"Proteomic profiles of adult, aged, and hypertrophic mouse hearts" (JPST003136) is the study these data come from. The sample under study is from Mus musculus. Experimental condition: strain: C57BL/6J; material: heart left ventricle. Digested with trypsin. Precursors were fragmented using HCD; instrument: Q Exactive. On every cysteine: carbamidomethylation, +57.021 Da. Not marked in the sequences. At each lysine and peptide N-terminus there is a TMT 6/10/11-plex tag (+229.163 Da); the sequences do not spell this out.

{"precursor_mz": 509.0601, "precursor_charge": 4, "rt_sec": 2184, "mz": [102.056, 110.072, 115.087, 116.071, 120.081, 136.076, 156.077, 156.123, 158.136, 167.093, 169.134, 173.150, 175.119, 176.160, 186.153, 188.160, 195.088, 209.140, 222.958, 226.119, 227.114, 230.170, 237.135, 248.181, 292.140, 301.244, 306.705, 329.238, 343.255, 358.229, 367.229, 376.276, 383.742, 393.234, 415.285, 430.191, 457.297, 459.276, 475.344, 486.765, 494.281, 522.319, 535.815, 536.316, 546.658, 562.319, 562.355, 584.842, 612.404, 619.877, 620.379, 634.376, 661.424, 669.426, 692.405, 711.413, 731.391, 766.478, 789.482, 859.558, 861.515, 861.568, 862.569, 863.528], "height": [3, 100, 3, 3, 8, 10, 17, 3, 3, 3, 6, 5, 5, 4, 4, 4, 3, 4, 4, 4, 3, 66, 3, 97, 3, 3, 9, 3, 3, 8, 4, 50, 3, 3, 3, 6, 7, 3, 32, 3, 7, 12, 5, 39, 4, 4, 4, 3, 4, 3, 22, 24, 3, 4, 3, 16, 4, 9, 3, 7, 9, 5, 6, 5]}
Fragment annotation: Imm-H 110.07, Imm-Y 136.08, internal GH-CO 167.09, internal GH 195.09, internal HV-CO 209.14, intact tag 230.17, internal HV 237.14, internal PGH 292.14, y3^2+ 306.71, y1 376.28, y5^2+ 383.74, b1 393.23, internal GK 415.29, y2 475.34, b2 494.28, b5^2+ 536.32, b6^2+ 584.84, y3 612.40, b7^2+ 634.38, y4 669.43, b9^2+ 711.41, y5 766.48
Top candidate: YTYGKPVPGHVK
Est. probability: 0.99
Other candidates: none
Precursor mass error: +1.7 ppm | Backbone bonds with an ion: 9 of 11 | Protein's organism: Mus musculus | Order taken from the database: Y3-K5